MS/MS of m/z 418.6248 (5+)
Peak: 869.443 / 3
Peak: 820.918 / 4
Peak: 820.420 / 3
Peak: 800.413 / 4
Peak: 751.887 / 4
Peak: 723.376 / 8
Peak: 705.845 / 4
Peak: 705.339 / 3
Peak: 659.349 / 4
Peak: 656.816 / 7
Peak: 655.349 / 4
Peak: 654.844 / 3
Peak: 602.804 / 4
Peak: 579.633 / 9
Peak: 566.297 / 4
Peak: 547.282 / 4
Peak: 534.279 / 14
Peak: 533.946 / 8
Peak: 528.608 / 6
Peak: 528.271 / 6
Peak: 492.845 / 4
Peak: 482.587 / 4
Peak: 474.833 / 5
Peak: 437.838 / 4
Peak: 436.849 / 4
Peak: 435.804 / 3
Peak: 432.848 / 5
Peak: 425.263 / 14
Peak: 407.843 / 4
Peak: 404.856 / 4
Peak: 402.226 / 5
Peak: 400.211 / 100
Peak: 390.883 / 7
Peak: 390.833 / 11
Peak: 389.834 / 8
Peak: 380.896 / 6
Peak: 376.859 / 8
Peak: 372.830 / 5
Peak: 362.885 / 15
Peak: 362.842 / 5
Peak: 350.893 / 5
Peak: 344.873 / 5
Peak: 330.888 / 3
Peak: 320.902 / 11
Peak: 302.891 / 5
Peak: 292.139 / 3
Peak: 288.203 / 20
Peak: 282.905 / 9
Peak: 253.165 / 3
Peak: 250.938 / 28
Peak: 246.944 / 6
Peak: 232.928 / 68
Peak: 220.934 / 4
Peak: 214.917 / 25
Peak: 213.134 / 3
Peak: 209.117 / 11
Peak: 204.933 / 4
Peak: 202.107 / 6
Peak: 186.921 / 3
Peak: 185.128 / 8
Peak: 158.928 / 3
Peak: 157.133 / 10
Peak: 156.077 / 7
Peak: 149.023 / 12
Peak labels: {"y1": 156.077, "a2": 157.133, "b2": 185.128, "y3++": 213.134, "y3": 425.263, "y11+++": 482.587, "y12+++": 528.271, "y12+++ isotope": 528.608, "y8++": 534.279, "y13+++": 547.282, "y14+++": 579.633, "y9++": 602.804, "y10++": 659.349, "y11++": 723.376, "y13++": 820.420, "y13++ isotope": 820.918}
Potential peptides:
  LAAPPGHQLHRAHYDLRH [0.99]
Error: -0.1 ppm
Intensity explained: 18%
Backbone bonds with an ion: 10 of 17
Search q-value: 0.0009
Measured neutral mass: 2088.088 Da
Order not fixed by the main ion series: L1-A2, A3-P4, R11-D15, L16-R17

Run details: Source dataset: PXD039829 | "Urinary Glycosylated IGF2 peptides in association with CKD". The material is from Homo sapiens. The sample: material: urine; method: CE-MS/MS, Orbitrap Velos, positive mode, HCD. The experiment did not involve protease digestion of the sample.